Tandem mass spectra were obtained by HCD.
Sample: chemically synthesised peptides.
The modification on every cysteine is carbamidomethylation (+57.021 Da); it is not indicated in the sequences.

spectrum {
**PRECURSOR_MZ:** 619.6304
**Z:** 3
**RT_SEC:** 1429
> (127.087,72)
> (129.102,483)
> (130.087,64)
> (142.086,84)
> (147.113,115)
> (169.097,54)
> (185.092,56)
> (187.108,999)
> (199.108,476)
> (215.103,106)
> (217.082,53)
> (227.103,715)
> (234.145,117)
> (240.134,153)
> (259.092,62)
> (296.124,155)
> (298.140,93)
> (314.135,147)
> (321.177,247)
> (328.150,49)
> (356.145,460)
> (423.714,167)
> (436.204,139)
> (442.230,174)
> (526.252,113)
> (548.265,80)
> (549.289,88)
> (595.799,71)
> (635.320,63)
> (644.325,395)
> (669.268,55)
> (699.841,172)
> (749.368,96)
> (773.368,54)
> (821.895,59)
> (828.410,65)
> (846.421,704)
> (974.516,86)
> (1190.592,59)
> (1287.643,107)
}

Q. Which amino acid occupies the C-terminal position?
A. Residue: lysine (K).

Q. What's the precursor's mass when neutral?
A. Taking the proton mass 1.00728 off the m/z and then multiplying by 3 gives 1855.869 Da.

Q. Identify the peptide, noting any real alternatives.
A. DVPEEPSEKPEALDSSK
Probability: 99%

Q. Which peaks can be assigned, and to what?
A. 147.11 y_1, 234.15 y_2, 321.18 y_3, 436.20 y_4, 549.29 y_5, 749.37 y_7, 846.42 y_8, 423.71 y_8(2+), 974.52 y_9, 1190.59 y_11, 595.80 y_11(2+), 1287.64 y_12, 644.33 y_12(2+), 773.37 y_14(2+), 821.90 y_15(2+), 548.27 y_15(3+), 215.10 b_2, 129.10 y_1-18, 130.09 y_1-17, 828.41 y_8-18, 635.32 y_12-18(2+), 699.84 y_13-18(2+), 187.11 a_2, 185.09 internal-PS, 199.11 internal-PE-28, 217.08 internal-SE, 227.10 internal-PE, 259.09 internal-EE, 296.12 internal-EPS-18, 298.14 internal-PEA, 314.14 internal-EPS, 356.15 internal-PEE, 442.23 internal-PSEK, 526.25 internal-PEALD, 669.27 internal-PEEPSE